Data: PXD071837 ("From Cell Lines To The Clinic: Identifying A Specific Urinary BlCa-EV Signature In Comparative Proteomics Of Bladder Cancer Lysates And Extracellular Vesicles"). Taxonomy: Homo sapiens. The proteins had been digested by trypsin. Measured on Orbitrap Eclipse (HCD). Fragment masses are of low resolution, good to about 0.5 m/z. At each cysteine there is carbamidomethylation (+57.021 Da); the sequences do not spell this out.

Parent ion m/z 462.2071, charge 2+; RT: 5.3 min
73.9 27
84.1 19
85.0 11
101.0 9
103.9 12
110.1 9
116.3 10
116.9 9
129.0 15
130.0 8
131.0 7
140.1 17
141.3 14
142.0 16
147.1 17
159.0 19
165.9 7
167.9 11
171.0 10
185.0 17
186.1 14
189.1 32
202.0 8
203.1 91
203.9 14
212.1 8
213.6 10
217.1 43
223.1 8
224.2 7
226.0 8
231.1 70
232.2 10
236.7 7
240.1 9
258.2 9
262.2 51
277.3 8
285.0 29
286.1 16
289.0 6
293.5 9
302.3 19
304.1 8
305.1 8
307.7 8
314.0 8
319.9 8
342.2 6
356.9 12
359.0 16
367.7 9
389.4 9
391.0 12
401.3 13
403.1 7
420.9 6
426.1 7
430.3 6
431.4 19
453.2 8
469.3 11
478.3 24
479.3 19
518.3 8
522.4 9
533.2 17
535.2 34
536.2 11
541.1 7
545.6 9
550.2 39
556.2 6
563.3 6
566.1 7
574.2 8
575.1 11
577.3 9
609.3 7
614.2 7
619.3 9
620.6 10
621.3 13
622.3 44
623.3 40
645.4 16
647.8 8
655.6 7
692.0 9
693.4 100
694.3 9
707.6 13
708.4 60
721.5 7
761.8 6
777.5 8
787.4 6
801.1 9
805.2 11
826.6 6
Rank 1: TEASGSESR, 99%
Elemental formula: C34H58N12O18; Precursor error: +0.5 ppm; Explained intensity: 31%; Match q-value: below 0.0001; Source protein: Serine/threonine-protein phosphatase 6 regulatory subunit 2 (PPP6R2, O75170); Position in protein: 408-416
Peak identities:
| m/z | ion |
|---|---|
| 203.1 | a(2)+ |
| 231.1 | b(2)+ |
| 262.2 | y(2)+ |
| 302.3 | b(3)+ |
| 453.2 | prec-H2O++ |
| 478.3 | y(4)+ |
| 518.3 | y(5)-NH3+ |
| 533.2 | b(6)+ |
| 535.2 | y(5)+ |
| 536.2 | y(5)+ isotope |
| 622.3 | y(6)+ |
| 693.4 | y(7)+ |
| 694.3 | y(7)+ isotope |